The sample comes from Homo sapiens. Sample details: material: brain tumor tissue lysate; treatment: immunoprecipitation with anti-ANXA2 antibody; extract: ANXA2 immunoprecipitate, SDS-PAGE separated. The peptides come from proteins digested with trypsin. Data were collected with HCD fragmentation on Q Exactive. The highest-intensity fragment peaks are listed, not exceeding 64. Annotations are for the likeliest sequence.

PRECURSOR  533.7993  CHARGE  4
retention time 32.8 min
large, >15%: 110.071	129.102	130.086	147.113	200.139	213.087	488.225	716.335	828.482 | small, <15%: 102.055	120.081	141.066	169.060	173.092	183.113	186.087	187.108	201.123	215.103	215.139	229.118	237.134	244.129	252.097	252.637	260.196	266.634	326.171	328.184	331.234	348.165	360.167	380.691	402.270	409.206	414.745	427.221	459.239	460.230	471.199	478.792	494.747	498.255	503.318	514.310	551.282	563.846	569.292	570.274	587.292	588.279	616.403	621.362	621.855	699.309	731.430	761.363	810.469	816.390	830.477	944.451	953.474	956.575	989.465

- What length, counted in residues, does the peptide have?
  It has 19 residues.

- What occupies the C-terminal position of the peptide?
  Lysine, i.e. K.

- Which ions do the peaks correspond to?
  102.055 = E immonium, 110.071 = H immonium, 129.102 = y1-H2O, 130.086 = y1-NH3, 147.113 = y1, 186.087 = b1, 244.129 = int. TAA, 260.196 = y2, 266.634 = b4-H2O++, 326.171 = int. PDL, 328.184 = int. LDV, 331.234 = y3, 380.691 = b6-H2O++, 402.270 = y4, 414.745 = y8++, 427.221 = int. PDLT, 478.792 = y9++, 494.747 = b8-H2O++, 498.255 = int. PDLTA, 503.318 = y5, 514.310 = y10++, 563.846 = y11++, 569.292 = int. PDLTAA, 616.403 = y6, 621.362 = y12++, 731.430 = y7, 761.363 = b6-NH3, 810.469 = y8-H2O, 828.482 = y8, 956.575 = y9, 989.465 = b8-NH3

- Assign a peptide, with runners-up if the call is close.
  * [+57.0215]-QQVHVELDVAKPDLTAALK [good]

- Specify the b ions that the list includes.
  b1.

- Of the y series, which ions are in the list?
  y1, y2, y3, y4, y5, y6, y7, y8, y9, y10, y11 and y12.

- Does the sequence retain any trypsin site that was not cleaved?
  None were missed.

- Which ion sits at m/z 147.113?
  m/z 147.113: y1, the last residue (K), charge 1+.